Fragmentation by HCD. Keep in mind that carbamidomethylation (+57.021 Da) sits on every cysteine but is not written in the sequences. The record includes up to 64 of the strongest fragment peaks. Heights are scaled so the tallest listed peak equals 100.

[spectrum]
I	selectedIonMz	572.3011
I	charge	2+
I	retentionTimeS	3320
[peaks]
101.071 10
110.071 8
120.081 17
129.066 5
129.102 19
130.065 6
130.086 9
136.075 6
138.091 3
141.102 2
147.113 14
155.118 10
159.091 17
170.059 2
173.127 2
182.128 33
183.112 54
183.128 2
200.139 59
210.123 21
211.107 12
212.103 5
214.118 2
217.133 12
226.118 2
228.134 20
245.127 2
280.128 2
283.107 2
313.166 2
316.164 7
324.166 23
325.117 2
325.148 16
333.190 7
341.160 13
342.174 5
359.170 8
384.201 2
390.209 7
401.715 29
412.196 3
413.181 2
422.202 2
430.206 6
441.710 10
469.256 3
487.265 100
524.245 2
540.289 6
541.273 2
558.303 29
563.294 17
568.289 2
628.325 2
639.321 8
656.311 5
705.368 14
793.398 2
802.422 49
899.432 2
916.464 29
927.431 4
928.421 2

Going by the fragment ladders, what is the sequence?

The precursor at m/z 572.3011 with charge 2+ has a neutral mass of 1142.588 Da.

y ladder from the C-terminus, baseline water + proton = 19.018:
y1 147.113: +128.095 = K
y2 333.190: +186.077 = W
y3 390.209: +57.019 = G
y4 487.265: +97.056 = P
y5 558.303: +71.038 = A
y6 705.368: +147.065 = F
y7 802.422: +97.054 = P
y8 916.464: +114.042 = N
Interval from the last y ion to the full peptide (MH+): 227.13 = a mass that would fit A + R, or L/I + N, or Q + V

Reading from the N-terminal end, the b series starts at a proton (1.007):
b2 228.134: +227.127 = a mass that would fit A + R, or L/I + N, or Q + V
b3 342.174: +114.040 = N

These steps get as far as (227.127 Da)NPFAPGWK, leaving the gaps open.

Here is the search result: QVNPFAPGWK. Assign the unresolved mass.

227.127 = QV (calculated 227.127)
Whole peptide: calculated 1142.587 Da, measured 1142.588.

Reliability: 0.99
Labelled peaks: 487.265 is y4; 200.139 is a2; 802.422 is y7; 558.303 is y5; 401.715 is y7^2+; 916.464 is y8; 324.166 is b3-18; 210.123 is b2-18; 228.134 is b2; 129.102 is y1-18; 120.081 is imm(F); 159.091 is imm(W); 563.294 is precursor-18^2+; 325.148 is b3-17; 147.113 is y1; 705.368 is y6; 341.160 is int. PGW; 217.133 is int. PF-28; 211.107 is b2-17; 101.071 is a1; 130.086 is y1-17; 639.321 is b6-18; 359.170 is int. NPF; 333.190 is y2; 390.209 is y3; 316.164 is y2-17; 430.206 is int. NPFA; 212.103 is int. NP; 342.174 is b3; 412.196 is int. APGW; 469.256 is y4-18; 226.118 is int. APG; 422.202 is b4-17; 899.432 is y8-17; 245.127 is int. PF; 568.289 is b5-18; 541.273 is y5-17; 793.398 is b8-18; 214.118 is int. VN